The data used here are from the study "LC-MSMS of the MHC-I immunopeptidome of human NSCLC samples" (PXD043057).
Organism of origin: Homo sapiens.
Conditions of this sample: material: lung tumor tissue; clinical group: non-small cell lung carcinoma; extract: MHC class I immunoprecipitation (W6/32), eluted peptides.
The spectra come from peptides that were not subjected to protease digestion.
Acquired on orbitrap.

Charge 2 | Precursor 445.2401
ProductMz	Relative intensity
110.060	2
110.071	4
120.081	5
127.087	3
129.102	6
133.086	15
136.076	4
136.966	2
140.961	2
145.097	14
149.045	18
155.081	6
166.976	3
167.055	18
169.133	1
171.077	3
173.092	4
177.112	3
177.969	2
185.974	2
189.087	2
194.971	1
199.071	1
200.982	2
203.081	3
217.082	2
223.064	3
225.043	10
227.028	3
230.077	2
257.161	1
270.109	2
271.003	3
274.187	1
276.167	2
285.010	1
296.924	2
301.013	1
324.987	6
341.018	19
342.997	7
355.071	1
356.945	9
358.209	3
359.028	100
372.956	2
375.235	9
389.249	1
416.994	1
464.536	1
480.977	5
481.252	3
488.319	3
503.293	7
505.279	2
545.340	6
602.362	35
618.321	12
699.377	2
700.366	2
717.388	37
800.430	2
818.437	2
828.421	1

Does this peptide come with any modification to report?
No.

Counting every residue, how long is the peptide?
Peptide length = 9 residues.

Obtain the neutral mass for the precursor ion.
Multiplying (m/z − 1.00728) by 2 gives a neutral mass of 888.466 Da.

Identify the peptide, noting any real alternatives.
- ATDGGITRV [99%]

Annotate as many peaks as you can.
717.39 -> y7; 602.36 -> y6; 145.10 -> a2; 375.24 -> y3; 155.08 -> b2-H2O; 545.34 -> y5; 173.09 -> b2; 358.21 -> y3-NH3; 488.32 -> y4; 230.08 -> internal-DGG; 818.44 -> y8; 800.43 -> y8-H2O; 270.11 -> b3-H2O; 699.38 -> y7-H2O; 700.37 -> y7-NH3; 257.16 -> y2-NH3; 274.19 -> y2